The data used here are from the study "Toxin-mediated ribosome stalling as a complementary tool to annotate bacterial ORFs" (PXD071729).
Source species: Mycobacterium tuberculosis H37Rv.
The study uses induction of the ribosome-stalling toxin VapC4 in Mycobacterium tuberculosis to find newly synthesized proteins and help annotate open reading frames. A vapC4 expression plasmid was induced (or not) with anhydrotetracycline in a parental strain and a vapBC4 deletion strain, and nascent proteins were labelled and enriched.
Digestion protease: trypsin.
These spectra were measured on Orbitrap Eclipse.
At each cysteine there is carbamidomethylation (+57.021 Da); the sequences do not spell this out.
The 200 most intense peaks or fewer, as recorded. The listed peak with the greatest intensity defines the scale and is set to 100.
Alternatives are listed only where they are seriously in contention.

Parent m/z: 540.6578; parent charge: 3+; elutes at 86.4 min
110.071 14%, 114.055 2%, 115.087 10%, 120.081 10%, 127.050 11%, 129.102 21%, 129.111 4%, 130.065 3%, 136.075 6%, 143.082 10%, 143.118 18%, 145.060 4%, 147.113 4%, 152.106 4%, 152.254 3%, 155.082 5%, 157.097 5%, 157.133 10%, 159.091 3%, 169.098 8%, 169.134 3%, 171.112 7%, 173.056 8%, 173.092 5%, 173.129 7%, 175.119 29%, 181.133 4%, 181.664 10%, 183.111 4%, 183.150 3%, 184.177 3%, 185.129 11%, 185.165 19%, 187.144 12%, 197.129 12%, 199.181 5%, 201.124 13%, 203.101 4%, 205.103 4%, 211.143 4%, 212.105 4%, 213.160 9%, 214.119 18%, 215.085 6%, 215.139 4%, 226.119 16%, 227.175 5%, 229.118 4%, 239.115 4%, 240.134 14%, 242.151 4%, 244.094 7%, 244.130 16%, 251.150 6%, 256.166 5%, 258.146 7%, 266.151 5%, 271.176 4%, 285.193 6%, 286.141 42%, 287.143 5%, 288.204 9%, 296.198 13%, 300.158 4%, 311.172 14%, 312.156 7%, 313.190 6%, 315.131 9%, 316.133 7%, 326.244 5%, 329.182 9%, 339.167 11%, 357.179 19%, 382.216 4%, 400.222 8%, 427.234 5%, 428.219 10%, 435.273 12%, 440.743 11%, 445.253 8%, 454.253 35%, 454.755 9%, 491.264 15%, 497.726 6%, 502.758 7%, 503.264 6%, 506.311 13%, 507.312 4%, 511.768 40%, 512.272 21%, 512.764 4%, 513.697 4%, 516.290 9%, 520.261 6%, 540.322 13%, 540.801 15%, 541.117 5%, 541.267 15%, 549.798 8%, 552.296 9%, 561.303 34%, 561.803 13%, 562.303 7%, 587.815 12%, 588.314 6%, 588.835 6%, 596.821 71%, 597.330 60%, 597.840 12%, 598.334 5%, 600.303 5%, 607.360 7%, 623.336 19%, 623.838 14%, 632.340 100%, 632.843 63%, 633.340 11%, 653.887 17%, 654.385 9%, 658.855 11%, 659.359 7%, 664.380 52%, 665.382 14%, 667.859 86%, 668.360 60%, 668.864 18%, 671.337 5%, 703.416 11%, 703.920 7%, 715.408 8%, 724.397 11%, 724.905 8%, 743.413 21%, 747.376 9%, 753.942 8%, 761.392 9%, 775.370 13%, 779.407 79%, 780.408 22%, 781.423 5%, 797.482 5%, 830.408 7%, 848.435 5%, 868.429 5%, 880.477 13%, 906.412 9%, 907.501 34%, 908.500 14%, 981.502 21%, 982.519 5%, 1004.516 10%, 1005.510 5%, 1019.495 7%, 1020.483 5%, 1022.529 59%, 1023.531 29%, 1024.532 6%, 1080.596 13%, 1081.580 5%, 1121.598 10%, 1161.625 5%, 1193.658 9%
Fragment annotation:
175.119 → y1 +R
445.253 → y4 +QAA
516.290 → y5 +A
743.413 → y7 +NL
880.477 → y8 +H
440.743 → y8²⁺
491.264 → y9²⁺ +T
1080.596 → y10 +V
1193.658 → y11 +I
597.330 → y11²⁺
653.887 → y12²⁺ +I
703.416 → y13²⁺ +V
753.942 → y14²⁺ +T
215.139 → b2 +LT
428.219 → y4-NH3
588.835 → y11-NH3²⁺
197.129 → b2-H2O
296.198 → b3-H2O
187.144 → a2
110.071 → H immonium
654.385 → y12²⁺+i
703.920 → y13²⁺+i
What it could be: {"LTVIIVTHNLAQAAR": "very high"}
Modified residues: none | Formula: C72H126N22O20 | Monoisotopic mass: 1618.9519 Da | Error: -0.2 ppm | Bond coverage: 11 of 14 | From protein: Phosphate import ATP-binding protein PstB 2 (pstB2, P9WQK9) | Residues: 213-227 | Species: Mycobacterium tuberculosis
Likely co-fragmented peptide: GDLAAAVDKDGTAFLR (3+, m/z 540.62): b2 173.056, b3 286.141, y2 288.204, b4 357.179, y3 435.273, y4 506.311, y5 607.360, y6 664.380, y7 779.407, y8 907.501, y9 1022.529, y10 1121.598